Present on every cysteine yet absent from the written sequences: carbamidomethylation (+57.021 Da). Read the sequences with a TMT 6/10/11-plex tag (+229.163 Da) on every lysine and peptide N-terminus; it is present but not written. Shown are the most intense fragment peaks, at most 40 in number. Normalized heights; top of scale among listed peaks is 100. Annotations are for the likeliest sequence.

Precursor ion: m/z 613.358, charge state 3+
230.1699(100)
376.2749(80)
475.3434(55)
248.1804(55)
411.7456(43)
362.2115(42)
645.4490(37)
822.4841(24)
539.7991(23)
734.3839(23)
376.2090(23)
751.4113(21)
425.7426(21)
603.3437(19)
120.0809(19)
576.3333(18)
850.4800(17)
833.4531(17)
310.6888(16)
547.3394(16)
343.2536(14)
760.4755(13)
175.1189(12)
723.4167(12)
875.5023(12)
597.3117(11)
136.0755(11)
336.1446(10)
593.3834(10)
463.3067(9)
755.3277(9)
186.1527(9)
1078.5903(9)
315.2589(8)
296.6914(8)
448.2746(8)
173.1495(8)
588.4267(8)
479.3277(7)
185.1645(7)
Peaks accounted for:
| m/z | ion |
|---|---|
| 120.0809 | imm F |
| 230.1699 | intact tag |
| 310.6888 | b3²⁺ |
| 376.2090 | b4²⁺ |
| 376.2749 | y1 |
| 425.7426 | b5²⁺ |
| 475.3434 | y2 |
| 539.7991 | b7²⁺ |
| 588.4267 | y3 |
| 597.3117 | b8²⁺ |
| 603.3437 | b3-NH3 |
| 645.4490 | y4 |
| 723.4167 | a4 |
| 734.3839 | b4-NH3 |
| 751.4113 | b4 |
| 760.4755 | y5 |
| 822.4841 | a5 |
| 833.4531 | b5-NH3 |
| 850.4800 | b5 |
| 875.5023 | y6 |
| 1078.5903 | b7 |
First choice: RFSMVIDN[Deamidated]GIVK
Reliability: 0.99
Formula: C77[13C]8H142N18[15N]2O22S
Theoretical neutral mass: 1837.0537 Da
Organism: Mus musculus
Precursor neutral mass: 1837.052 Da

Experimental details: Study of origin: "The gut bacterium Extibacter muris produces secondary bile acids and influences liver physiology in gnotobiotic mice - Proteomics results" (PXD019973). The specimen is from Mus musculus. Recorded for this sample: material: liver. Proteolytic enzyme: trypsin. The peptides were measured on Q Exactive HF.